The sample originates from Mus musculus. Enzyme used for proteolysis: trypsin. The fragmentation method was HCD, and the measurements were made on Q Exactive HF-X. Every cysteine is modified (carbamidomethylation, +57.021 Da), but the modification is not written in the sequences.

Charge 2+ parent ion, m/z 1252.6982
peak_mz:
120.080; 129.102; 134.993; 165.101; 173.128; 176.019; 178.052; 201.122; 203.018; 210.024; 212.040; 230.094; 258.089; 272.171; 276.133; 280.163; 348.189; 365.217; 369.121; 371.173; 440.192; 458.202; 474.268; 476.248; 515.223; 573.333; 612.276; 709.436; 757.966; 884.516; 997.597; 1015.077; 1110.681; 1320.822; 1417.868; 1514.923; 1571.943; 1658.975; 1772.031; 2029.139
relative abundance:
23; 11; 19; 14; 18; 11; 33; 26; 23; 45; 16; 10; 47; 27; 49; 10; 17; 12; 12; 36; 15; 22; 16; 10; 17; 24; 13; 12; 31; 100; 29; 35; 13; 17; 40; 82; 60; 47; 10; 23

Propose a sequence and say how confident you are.
SIFQPCLSGPPPLLLPTIVTTPR (confident)

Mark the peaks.
120.080	imm. F
173.128	a2
201.122	b2
230.094	PC-CO internal
258.089	PC internal
272.171	y2
276.133	FQ internal
348.189	b3
371.173	PCL internal
458.202	PCLS internal
474.268	y4
476.248	b4
515.223	PCLSG internal
573.333	y5
612.276	PCLSGP internal
709.436	y13++
757.966	y14++
884.516	y8
997.597	y9
1015.077	y19++
1110.681	y10
1320.822	y12
1417.868	y13
1514.923	y14
1571.943	y15
1658.975	y16
2029.139	y19